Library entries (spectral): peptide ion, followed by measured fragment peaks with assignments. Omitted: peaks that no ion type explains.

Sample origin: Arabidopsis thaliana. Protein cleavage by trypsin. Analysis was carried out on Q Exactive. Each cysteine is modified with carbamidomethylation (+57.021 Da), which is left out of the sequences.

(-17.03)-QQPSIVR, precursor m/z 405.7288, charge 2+
- 157.0980 [97] <internal-PS-CO>
- 158.0930 [37] <y1-NH3>
- 167.0820 [102] <internal-PS-H2O>
- 173.1300 [16] <internal-SI-CO>
- 175.1200 [291] <y1>
- 185.0930 [109] <internal-PS>
- 201.1240 [40] <internal-SI>
- 212.1040 [165] <a2>
- 223.0720 [46] <b2-NH3>
- 240.0990 [225] <b2>
- 257.1620 [62] <y2-NH3>
- 274.1890 [287] <y2>
- 280.1670 [53] <internal-PSI-H2O>
- 286.1830 [484] <y5 2+>
- 298.1780 [61] <internal-PSI>
- 370.2470 [12] <y3-NH3>
- 387.2730 [210] <y3>
- 456.2970 [22] <y4-H2O>
- 474.3050 [667] <y4>
- 553.3440 [62] <y5-H2O>
- 554.3370 [50] <y5-NH3>
- 571.3590 [999] <y5>
Match probability: 0.99